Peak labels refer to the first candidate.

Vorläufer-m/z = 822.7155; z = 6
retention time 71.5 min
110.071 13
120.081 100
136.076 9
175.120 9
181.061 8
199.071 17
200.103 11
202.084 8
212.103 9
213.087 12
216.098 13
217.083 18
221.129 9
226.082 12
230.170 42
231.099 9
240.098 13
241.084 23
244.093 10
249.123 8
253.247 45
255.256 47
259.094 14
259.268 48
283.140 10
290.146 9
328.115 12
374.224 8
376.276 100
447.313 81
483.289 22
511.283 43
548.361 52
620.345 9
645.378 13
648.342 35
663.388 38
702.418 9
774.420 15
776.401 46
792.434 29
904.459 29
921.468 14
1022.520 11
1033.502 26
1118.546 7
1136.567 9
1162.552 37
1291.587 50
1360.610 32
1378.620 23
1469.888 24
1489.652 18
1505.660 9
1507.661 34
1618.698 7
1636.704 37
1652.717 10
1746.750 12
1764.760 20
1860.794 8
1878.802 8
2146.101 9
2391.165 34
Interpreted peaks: none made
Best candidate: not identified
Observed mass: 4930.249 Da

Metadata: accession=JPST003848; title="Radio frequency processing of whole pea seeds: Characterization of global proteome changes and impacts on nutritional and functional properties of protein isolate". Source species: Lathyrus oleraceus subsp. oleraceus. Sample conditions: material: seed protein isolate. enzyme=trypsin. MS instrument: Q Exactive.